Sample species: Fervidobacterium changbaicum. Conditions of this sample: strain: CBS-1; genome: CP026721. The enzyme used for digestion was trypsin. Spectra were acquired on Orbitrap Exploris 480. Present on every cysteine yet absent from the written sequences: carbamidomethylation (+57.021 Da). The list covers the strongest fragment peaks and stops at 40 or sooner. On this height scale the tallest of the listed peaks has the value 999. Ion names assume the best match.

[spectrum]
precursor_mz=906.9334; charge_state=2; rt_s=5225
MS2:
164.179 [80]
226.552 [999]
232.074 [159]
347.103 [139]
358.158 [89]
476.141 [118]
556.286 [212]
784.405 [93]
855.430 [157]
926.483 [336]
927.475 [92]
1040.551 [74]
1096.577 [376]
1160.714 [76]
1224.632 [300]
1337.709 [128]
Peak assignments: y4 (556.286), y6 +ID (784.405), y7 +A (855.430), y8 +A (926.483), y10 +GI (1096.577), y11 +Q (1224.632), y12 +I (1337.709), b2 +AC (232.074), b3 +D (347.103), b4 +E (476.141), int DEI (358.158)
Best hit: ACDEIQGIAAIDFAYR (very strong, 99%)
Modifications: only the fixed ones
Molecular formula: C79H121N21O26S
Calculated mass: 1811.8512 Da
Share of listed intensity explained: 61%
Backbone bonds with an ion: 9 of 15
Neutral mass: 1811.852 Da